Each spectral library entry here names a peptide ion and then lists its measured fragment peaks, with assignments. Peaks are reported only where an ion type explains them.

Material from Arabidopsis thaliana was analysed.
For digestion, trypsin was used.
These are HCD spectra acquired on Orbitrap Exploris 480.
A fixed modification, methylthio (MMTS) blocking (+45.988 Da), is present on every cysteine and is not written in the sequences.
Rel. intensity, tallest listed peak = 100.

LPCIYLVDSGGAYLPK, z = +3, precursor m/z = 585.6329
[244.166,100] [y2]
[636.290,76] [b5]
[749.375,46] [b6]
[360.142,45] [b3]
[907.455,41] [y9]
[705.396,39] [y7]
[523.206,36] [internal PCIY]
[136.076,32] [Imm-Y]
[648.373,28] [y6]
[608.295,27] [a5]
[792.427,27] [y8]
[721.379,25] [a6]
[247.058,22] [internal PC]
[357.251,19] [y3]
[473.226,19] [b4]
[520.314,14] [y4]
[175.072,13] [internal DS-CO]
[889.443,13] [y9-H2O]
[445.231,12] [a4]
[226.156,12] [y2-H2O]
[147.113,10] [y1]
[215.103,10] [internal VD]
[963.471,10] [b8]
[735.359,10] [internal PCIYLV]
[277.155,9] [internal IY]
[848.443,8] [b7]
[591.350,8] [y5]
[292.130,8] [internal GAY]
[129.103,8] [y1-H2O]
[349.152,8] [internal GGAY]
[203.067,7] [internal DS]
[211.144,7] [b2]
[185.056,7] [internal DS-H2O]
[249.161,6] [internal IY-CO]
[145.061,6] [internal SG]
[183.150,5] [a2]
[332.148,5] [a3]
[390.240,5] [internal IYL]
[219.063,4] [internal PC-CO]
[273.120,4] [internal SGGA]
[988.514,4] [y10-H2O]
[426.154,3] [internal CIY]
[202.083,3] [internal SGG]
[1006.525,3] [y10]
Match confidence: 0.99

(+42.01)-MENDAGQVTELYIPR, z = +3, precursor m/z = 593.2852
[548.321,100] [y4]
[891.497,89] [y7]
[661.405,82] [y5]
[146.064,63] [a1]
[272.173,60] [y2]
[174.059,55] [b1]
[790.448,53] [y6]
[385.257,38] [y3]
[990.565,35] [y8]
[341.110,23] [internal END-H2O]
[255.146,23] [y2-NH3]
[136.076,18] [Imm-Y]
[532.171,18] [b4]
[359.120,18] [internal END]
[186.088,17] [internal GQ]
[175.120,16] [y1]
[603.208,16] [b5]
[231.099,15] [internal TE]
[1175.647,14] [y10]
[226.083,13] [internal EN-H2O]
[244.094,13] [internal EN]
[303.102,12] [b2]
[257.125,11] [internal AGQ]
[203.104,11] [internal TE-CO]
[201.124,9] [internal VT]
[230.078,9] [internal ND]
[187.072,8] [internal DA]
[772.437,8] [y6-H2O]
[344.184,7] [internal TEL]
[887.361,7] [b8]
[1118.622,7] [y9]
[579.318,7] [y10-H2O++]
[586.185,7] [b5-NH3]
[249.161,6] [internal LY-CO]
[515.151,6] [b4-NH3]
[372.154,6] [internal DAGQ]
[213.089,6] [internal TE-H2O]
[873.481,6] [y7-H2O]
[277.156,5] [internal LY]
[386.206,5] [internal GQVT]
Match confidence: 0.99